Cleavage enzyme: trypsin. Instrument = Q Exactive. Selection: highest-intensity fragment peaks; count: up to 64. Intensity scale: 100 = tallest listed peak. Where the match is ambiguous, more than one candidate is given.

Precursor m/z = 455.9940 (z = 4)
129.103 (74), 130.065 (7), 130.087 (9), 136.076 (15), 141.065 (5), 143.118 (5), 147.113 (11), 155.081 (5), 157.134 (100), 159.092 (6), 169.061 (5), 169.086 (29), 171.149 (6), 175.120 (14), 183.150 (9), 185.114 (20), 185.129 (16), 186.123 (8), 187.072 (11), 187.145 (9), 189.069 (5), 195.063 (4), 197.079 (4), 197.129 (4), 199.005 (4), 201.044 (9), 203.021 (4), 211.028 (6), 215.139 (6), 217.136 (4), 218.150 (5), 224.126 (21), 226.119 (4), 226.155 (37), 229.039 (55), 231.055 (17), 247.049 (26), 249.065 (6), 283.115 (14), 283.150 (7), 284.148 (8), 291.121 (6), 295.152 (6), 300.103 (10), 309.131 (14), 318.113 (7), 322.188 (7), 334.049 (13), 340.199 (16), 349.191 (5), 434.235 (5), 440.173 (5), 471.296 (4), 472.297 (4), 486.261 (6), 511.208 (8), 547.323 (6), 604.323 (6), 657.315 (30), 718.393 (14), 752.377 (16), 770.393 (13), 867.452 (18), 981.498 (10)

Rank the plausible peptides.
AIEGMLPKNPLGNHMAK 99%

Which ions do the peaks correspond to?
y1-H2O 129.103; y1-NH3 130.087; y1 147.113; a2 157.134; b2 185.129; y2 218.150; int. EGM-H2O 300.103; int. GNH 309.131; int. EGM 318.113; int. PKN 340.199; y3 349.191; int. GNHM 440.173; y6 657.315; y7 770.393; y8 867.452; y9 981.498

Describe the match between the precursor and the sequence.
Since the calculated m/z is 455.9932, the error works out to +1.8 ppm.

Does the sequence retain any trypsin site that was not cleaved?
1 (after K8).

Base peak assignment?
The ion a2 accounts for m/z 157.134: the first 2 residues (AI), charge 1+, minus CO.